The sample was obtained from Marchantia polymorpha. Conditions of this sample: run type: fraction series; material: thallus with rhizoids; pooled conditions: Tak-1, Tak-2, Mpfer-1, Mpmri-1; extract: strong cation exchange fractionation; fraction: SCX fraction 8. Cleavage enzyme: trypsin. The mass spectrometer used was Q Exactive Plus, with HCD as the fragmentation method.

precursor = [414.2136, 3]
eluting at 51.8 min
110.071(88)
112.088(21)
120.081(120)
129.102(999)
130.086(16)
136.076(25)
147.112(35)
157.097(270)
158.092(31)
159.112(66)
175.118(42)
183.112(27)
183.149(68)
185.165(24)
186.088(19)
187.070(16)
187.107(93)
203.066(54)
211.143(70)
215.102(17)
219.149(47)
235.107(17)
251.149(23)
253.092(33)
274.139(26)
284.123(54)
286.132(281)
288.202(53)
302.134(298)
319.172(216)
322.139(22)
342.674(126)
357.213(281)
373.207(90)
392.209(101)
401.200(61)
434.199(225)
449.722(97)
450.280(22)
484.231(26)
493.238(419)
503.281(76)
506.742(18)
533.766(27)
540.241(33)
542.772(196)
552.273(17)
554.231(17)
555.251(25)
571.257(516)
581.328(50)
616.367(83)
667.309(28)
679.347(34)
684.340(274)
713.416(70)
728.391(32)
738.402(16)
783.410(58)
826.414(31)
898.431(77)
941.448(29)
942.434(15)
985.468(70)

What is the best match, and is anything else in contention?
GVVSDVIHDSGR (very high, 99%)

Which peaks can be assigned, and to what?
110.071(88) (H immonium)
112.088(21) (R-NH3 immonium)
120.081(120) (unassigned)
129.102(999) (a2)
130.086(16) (unassigned)
136.076(25) (unassigned)
147.112(35) (unassigned)
157.097(270) (b2)
158.092(31) (y1-NH3)
159.112(66) (int. VS-CO)
175.118(42) (y1)
183.112(27) (unassigned)
183.149(68) (unassigned)
185.165(24) (unassigned)
186.088(19) (unassigned)
187.070(16) (unassigned)
187.107(93) (int. VS)
203.066(54) (int. SD)
211.143(70) (unassigned)
215.102(17) (int. DV)
219.149(47) (unassigned)
235.107(17) (unassigned)
251.149(23) (int. IH)
253.092(33) (int. HD)
274.139(26) (unassigned)
284.123(54) (int. VSD-H2O)
286.132(281) (y5++)
288.202(53) (unassigned)
302.134(298) (int. VSD)
319.172(216) (y3)
322.139(22) (unassigned)
342.674(126) (y6++)
357.213(281) (unassigned)
373.207(90) (unassigned)
392.209(101) (y7++)
401.200(61) (int. VVSD)
434.199(225) (y4)
449.722(97) (y8++)
450.280(22) (unassigned)
484.231(26) (y9-H2O++)
493.238(419) (y9++)
503.281(76) (unassigned)
506.742(18) (unassigned)
533.766(27) (b11++)
540.241(33) (unassigned)
542.772(196) (y10++)
552.273(17) (unassigned)
554.231(17) (y5-NH3)
555.251(25) (unassigned)
571.257(516) (y5)
581.328(50) (unassigned)
616.367(83) (unassigned)
667.309(28) (y6-NH3)
679.347(34) (unassigned)
684.340(274) (y6)
713.416(70) (unassigned)
728.391(32) (unassigned)
738.402(16) (unassigned)
783.410(58) (y7)
826.414(31) (unassigned)
898.431(77) (y8)
941.448(29) (unassigned)
942.434(15) (unassigned)
985.468(70) (y9)